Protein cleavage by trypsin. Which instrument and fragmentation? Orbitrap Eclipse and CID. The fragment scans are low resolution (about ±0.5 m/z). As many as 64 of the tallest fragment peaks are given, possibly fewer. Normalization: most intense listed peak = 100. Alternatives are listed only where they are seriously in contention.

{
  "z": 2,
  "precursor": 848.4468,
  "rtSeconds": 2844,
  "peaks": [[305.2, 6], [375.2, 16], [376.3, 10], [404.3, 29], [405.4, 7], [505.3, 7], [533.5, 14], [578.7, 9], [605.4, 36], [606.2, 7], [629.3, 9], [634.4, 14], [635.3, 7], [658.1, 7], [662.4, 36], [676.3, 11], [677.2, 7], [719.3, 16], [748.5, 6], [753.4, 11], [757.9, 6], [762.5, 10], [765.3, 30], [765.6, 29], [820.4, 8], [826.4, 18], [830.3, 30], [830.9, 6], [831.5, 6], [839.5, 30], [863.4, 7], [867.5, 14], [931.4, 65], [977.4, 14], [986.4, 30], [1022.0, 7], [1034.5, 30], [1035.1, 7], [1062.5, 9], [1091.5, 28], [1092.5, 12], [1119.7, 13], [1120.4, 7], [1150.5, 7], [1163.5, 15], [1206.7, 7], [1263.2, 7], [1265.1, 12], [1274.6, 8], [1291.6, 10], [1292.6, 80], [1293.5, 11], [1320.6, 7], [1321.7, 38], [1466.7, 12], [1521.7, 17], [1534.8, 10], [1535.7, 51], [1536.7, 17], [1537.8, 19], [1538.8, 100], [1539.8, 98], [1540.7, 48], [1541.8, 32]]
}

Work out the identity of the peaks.
y3+ = 605.4, y4+ = 765.3, y6+ = 977.4, y7+ = 1034.5, y8+ = 1163.5, y9+ = 1292.6, b1+ = 404.3, b2+ = 533.5, b3+ = 662.4, b4+ = 719.3, b6+ = 931.4, b7+ = 1091.5, y4-NH3+ = 748.5, y5-NH3+ = 863.4, y9-H2O+ = 1274.6, a2+ = 505.3, a3+ = 634.4, precursor-H2O++ = 839.5, b1+ isotope = 405.4, y3+ isotope = 606.2, b7+ isotope = 1092.5, y9+ isotope = 1293.5

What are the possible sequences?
{"(+304.21)-VEEGPDC(+57.02)PGK(+304.21)": "99%"}

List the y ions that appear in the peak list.
y3, y4, y6, y7, y8 and y9.